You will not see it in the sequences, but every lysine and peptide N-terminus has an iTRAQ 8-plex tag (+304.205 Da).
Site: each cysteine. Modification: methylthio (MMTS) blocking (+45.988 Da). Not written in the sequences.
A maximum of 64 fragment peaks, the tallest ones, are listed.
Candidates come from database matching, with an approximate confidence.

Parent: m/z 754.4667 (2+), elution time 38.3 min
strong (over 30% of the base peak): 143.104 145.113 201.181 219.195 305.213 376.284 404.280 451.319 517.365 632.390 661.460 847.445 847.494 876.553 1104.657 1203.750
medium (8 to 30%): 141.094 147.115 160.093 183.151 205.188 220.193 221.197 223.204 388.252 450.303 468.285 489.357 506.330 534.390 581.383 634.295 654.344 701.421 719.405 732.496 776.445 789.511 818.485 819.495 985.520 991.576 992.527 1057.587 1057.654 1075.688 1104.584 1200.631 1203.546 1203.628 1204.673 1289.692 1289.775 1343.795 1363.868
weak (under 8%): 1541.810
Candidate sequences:
#1 VLDSGAPIK | very strong, 99%
Modifications: only the fixed ones; Calculated monoisotopic mass: 1506.9231 Da; Precursor error: -2.8 ppm; Intensity explained: 43%; Cleavages seen: 7 of 8; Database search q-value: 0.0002; Organism: Homo sapiens; Order not fixed by the main ion series: P7-I8
Peaks accounted for:
| m/z | ion |
|---|---|
| 451.319 | y1 |
| 661.460 | y3 |
| 732.496 | y4 |
| 789.511 | y5 |
| 876.553 | y6 |
| 991.576 | y7 |
| 1104.657 | y8 |
| 404.280 | b1 |
| 517.365 | b2 |
| 632.390 | b3 |
| 776.445 | b5 |
| 847.494 | b6 |
| 701.421 | b4-18 |
| 376.284 | a1 |
| 305.213 | cleaved tag |

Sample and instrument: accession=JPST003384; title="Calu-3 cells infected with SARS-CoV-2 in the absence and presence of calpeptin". Sample from Homo sapiens. Conditions of this sample: strain: Calu-3; material: cells. Protease used: trypsin. Instrument used: TripleTOF 5600.